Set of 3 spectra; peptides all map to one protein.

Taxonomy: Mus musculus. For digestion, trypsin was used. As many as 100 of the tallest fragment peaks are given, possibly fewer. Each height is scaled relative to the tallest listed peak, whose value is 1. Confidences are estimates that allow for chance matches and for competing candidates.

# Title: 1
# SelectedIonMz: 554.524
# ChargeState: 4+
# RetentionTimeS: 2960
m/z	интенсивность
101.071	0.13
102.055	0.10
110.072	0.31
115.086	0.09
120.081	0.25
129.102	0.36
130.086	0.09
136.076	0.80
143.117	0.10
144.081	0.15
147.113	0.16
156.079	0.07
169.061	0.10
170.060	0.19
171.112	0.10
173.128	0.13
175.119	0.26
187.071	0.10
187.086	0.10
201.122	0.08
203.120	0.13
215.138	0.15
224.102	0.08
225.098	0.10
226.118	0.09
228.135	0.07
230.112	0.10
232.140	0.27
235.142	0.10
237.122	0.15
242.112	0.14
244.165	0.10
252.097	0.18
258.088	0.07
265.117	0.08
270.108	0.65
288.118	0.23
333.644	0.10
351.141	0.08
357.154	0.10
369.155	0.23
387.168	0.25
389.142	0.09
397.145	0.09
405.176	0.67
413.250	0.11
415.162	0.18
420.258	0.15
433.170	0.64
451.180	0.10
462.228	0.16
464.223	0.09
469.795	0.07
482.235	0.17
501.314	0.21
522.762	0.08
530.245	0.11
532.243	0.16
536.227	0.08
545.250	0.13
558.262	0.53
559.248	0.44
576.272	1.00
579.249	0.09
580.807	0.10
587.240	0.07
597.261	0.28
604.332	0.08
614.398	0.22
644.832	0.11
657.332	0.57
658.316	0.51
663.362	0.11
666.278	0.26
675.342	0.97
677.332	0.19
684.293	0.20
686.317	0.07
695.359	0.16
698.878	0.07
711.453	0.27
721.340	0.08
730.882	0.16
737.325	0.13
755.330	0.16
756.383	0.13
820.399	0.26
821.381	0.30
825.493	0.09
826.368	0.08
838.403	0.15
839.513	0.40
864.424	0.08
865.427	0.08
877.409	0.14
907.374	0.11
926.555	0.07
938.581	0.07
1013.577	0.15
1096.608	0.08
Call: HSGSLDSAATQM[Oxidation]SSPQLTRPK - 99%
Fragment matches:
* 101.071 = Q immonium
* 110.072 = H immonium
* 129.102 = y1-H2O
* 130.086 = y1-NH3
* 147.113 = y1
* 225.098 = b2
* 230.112 = internal SAA
* 244.165 = y2
* 333.644 = b7-H2O^2+
* 351.141 = b4-H2O
* 369.155 = b4
* 420.258 = y7^2+
* 464.223 = b5-H2O
* 482.235 = b5
* 501.314 = y4
* 579.249 = b6-H2O
* 580.807 = y10^2+
* 597.261 = b6
* 614.398 = y5
* 644.832 = y11^2+
* 663.362 = y12-CH4SO^2+
* 666.278 = b7-H2O
* 684.293 = b7
* 695.359 = y12^2+
* 698.878 = y13-CH4SO^2+
* 730.882 = y13^2+
* 737.325 = b15^2+
* 755.330 = b8
* 826.368 = b9
* 839.513 = y7
* 1013.577 = y9
* 1096.608 = y10-CH4SO

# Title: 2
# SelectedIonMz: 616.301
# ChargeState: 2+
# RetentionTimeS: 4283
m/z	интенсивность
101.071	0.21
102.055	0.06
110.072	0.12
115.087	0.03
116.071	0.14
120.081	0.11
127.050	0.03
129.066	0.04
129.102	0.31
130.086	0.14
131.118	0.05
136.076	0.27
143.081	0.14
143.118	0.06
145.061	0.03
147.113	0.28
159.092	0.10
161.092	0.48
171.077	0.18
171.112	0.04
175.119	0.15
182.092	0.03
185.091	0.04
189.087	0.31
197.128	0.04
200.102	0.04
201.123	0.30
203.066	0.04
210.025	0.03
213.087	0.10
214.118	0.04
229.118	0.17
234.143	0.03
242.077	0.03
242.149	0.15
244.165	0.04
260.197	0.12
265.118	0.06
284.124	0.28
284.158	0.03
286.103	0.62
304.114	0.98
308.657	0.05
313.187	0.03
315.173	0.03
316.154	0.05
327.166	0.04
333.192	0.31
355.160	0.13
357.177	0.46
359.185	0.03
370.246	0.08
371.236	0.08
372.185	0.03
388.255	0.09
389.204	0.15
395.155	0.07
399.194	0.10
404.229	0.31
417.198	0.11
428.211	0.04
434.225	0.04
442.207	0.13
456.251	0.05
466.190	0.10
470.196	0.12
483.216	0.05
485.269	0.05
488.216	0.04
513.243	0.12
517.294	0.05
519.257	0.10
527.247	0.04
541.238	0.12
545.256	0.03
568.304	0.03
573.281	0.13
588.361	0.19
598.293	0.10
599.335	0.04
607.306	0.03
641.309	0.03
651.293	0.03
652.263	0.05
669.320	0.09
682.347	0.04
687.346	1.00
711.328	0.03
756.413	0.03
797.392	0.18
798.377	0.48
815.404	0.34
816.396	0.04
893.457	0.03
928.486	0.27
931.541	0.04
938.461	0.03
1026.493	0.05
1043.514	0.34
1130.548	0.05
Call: TSDLQAPDAWK - 99%
Fragment matches:
* 101.071 = Q immonium
* 129.102 = y1-H2O
* 130.086 = y1-NH3
* 147.113 = y1
* 159.092 = W immonium
* 161.092 = a2
* 171.077 = b2-H2O
* 185.091 = internal PD-CO
* 189.087 = b2
* 200.102 = internal QA
* 201.123 = internal DL-CO
* 203.066 = internal SD
* 213.087 = internal PD
* 229.118 = internal DL
* 242.149 = internal LQ
* 284.124 = internal APD
* 286.103 = b3-H2O
* 304.114 = b3
* 308.657 = y5^2+
* 313.187 = internal LQA
* 333.192 = y2
* 355.160 = internal APDA
* 357.177 = internal DLQ
* 389.204 = a4
* 404.229 = y3
* 417.198 = b4
* 428.211 = internal DLQA
* 519.257 = y4
* 527.247 = b5-H2O
* 545.256 = b5
* 687.346 = y6
* 797.392 = y7-H2O
* 798.377 = y7-NH3
* 815.404 = y7
* 928.486 = y8
* 1026.493 = y9-NH3
* 1043.514 = y9
* 1130.548 = y10

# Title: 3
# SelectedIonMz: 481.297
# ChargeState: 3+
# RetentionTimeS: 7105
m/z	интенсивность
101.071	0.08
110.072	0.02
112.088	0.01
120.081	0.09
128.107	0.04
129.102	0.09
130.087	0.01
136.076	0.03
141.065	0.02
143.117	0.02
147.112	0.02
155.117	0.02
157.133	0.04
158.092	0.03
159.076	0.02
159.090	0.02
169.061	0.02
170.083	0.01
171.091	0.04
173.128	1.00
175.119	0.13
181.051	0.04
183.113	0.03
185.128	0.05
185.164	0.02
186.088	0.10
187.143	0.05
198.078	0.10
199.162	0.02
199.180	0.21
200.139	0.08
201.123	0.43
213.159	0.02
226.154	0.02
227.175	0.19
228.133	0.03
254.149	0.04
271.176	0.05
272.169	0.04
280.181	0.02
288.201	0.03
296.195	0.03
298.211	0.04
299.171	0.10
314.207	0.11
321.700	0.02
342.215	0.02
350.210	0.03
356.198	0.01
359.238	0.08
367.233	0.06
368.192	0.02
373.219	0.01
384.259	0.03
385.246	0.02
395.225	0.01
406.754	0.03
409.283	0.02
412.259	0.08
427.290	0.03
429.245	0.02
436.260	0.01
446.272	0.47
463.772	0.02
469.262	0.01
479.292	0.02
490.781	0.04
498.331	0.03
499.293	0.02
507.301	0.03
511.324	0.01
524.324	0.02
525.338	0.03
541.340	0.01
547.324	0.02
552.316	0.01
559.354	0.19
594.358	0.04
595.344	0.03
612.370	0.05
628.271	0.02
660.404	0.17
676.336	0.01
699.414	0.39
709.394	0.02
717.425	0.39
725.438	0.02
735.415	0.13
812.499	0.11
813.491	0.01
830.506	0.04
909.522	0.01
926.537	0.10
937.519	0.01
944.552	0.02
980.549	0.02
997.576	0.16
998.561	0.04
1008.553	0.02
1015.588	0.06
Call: TVLLANIGTISAIR - 99%
Fragment matches:
* 112.088 = R-NH3 immonium
* 141.065 = internal GT-H2O
* 157.133 = internal LA-CO
* 158.092 = y1-NH3
* 159.076 = internal GT
* 173.128 = a2
* 175.119 = y1
* 183.113 = b2-H2O
* 185.128 = internal LA
* 185.164 = internal VL-CO
* 186.088 = internal AN
* 199.180 = internal LL-CO
* 200.139 = internal NI-CO
* 201.123 = b2
* 213.159 = internal VL
* 227.175 = internal LL
* 228.133 = internal NI
* 271.176 = y2-NH3
* 280.181 = y5^2+
* 288.201 = y2
* 296.195 = b3-H2O
* 298.211 = internal LLA
* 299.171 = internal LAN
* 314.207 = b3
* 321.700 = y6-H2O^2+
* 342.215 = y3-NH3
* 350.210 = y7-H2O^2+
* 359.238 = y3
* 385.246 = internal IGTI
* 406.754 = y8-H2O^2+
* 409.283 = b4-H2O
* 427.290 = b4
* 429.245 = y4-NH3
* 446.272 = y4
* 463.772 = y9-H2O^2+
* 498.331 = b5
* 499.293 = y10-H2O^2+
* 541.340 = y5-H2O
* 559.354 = y5
* 594.358 = b6-H2O
* 595.344 = b6-NH3
* 612.370 = b6
* 660.404 = y6
* 699.414 = y7-H2O
* 717.425 = y7
* 812.499 = y8-H2O
* 830.506 = y8
* 926.537 = y9-H2O
* 944.552 = y9
* 997.576 = y10-H2O
* 998.561 = y10-NH3
* 1015.588 = y10

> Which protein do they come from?
PGC-1 and ERR-induced regulator in muscle protein 1 (Perm1, Q149B8).

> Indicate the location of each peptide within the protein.
HSGSLDSAATQMSSPQLTRPK (195-215), TSDLQAPDAWK (759-769), TVLLANIGTISAIR (770-783).

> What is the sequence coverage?
6% of the sequence (46 out of 807 residues).